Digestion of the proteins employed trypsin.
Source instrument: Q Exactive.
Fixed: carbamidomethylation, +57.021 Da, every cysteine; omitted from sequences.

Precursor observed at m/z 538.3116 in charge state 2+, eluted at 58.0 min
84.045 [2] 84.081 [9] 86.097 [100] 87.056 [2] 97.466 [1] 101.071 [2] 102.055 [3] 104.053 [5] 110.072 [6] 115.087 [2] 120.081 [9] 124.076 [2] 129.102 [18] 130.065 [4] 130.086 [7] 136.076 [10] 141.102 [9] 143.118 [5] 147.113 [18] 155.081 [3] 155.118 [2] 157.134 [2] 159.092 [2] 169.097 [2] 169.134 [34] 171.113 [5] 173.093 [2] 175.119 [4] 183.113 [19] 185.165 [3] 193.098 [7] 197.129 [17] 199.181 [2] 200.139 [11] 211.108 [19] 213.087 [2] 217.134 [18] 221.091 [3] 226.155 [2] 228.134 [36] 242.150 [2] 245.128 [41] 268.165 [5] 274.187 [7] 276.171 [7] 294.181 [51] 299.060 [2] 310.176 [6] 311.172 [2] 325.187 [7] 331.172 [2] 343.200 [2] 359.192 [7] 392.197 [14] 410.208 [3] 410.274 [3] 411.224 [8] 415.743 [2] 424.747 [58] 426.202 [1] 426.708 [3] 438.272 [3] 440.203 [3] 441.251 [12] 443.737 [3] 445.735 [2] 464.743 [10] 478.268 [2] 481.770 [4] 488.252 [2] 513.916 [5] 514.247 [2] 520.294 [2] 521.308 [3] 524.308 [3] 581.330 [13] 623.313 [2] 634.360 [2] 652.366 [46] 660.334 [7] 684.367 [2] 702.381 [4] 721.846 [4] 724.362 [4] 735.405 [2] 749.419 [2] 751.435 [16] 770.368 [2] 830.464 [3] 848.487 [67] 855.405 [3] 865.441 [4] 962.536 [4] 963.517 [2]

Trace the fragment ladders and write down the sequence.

The precursor's neutral mass is 1074.609 Da, given m/z 538.3116 and charge 2+.

y ladder from the C-terminus, baseline water + proton = 19.018:
y1 147.113: +128.095 = K
y2 310.176: +163.063 = Y
y3 411.224: +101.048 = T
y4 524.308: +113.084 = L/I
y5 581.330: +57.022 = G
y6 652.366: +71.036 = A
y7 751.435: +99.069 = V
y8 848.487: +97.052 = P
y9 962.536: +114.049 = N
Remaining mass between the last y ion and MH+: 113.08 = L/I

b series from the N-terminal end, starting value H+ (1.007):
b2 228.134: +227.127 = possibly A + R, or L/I + N, or Q + V
b3 325.187: +97.053 = P

It matches INPVAGLTYK, which is 1074.607 Da by calculation. The ladders do not distinguish L from I.

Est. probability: 99%
Fragment assignments:
| m/z | ion |
|---|---|
| 147.113 | y1 |
| 310.176 | y2 |
| 411.224 | y3 |
| 524.308 | y4 |
| 581.330 | y5 |
| 652.366 | y6 |
| 751.435 | y7 |
| 848.487 | y8 |
| 424.747 | y8^2+ |
| 962.536 | y9 |
| 481.770 | y9^2+ |
| 228.134 | b2 |
| 325.187 | b3 |
| 129.102 | y1-H2O |
| 130.086 | y1-NH3 |
| 634.360 | y6-H2O |
| 415.743 | y8-H2O^2+ |
| 211.108 | b2-NH3 |
| 478.268 | b5-NH3 |
| 749.419 | b8-NH3 |
| 200.139 | a2 |
| 143.118 | int VA-CO |
| 169.134 | int PV-CO |
| 171.113 | int VA |
| 197.129 | int PV |
| 242.150 | int AGL |
| 268.165 | int PVA |
| 311.172 | int NPV |
| 343.200 | int AGLT |
| 438.272 | int PVAGL |
| 84.081 | Imm-K-NH3 |
| 86.097 | Imm-L/I |
| 87.056 | Imm-N |
| 136.076 | Imm-Y |